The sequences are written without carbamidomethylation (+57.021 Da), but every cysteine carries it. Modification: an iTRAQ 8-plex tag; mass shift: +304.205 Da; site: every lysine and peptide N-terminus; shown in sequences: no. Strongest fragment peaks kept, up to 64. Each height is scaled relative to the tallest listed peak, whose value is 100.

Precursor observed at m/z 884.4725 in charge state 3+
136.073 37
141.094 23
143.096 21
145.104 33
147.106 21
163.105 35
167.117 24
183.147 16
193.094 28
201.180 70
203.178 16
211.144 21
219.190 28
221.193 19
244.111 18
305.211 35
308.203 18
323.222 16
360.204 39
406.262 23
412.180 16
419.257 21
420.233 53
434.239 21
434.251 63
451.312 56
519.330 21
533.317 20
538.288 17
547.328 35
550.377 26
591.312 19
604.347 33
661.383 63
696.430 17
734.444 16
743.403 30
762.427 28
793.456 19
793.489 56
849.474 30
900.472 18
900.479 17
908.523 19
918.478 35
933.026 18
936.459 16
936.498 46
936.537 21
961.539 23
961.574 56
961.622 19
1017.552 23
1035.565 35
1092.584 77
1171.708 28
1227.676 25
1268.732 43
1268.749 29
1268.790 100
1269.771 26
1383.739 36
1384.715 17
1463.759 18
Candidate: EINTSSVGYQPPLPADQVK (confident)
Modifications: only the fixed ones; Precursor mass error: -17.7 ppm; Cleavages seen: 12 of 18; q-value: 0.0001; Measured neutral mass: 2650.396 Da; Stretches of unproven order: I2-N3, Y9-Q10, P12-L13, P14-Q17
Labelled peaks: 451.31 is y1 | 550.38 is y2 | 961.57 is y6 | 1171.71 is y8 | 1268.75 is y9 | 434.25 is b1 | 661.38 is b3 | 762.43 is b4 | 849.47 is b5 | 936.50 is b6 | 1035.57 is b7 | 1092.58 is b8 | 918.48 is b6-H2O | 1017.55 is b7-H2O | 1463.76 is b11-NH3 | 406.26 is a1 | 412.18 is int(PADQ) | 591.31 is int(PPLPAD) | 136.07 is imm(Y) | 305.21 is intact tag

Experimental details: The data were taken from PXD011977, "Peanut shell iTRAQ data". The analysed material came from Arachis hypogaea. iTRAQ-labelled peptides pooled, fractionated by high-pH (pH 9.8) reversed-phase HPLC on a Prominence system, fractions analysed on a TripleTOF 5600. Conditions of this sample: run type: fraction series; material: shell; extract: high-pH reversed-phase peptide fraction; itraq channels: mixed treatment conditions. Proteins were digested with trypsin. The peptides were measured on TripleTOF 5600.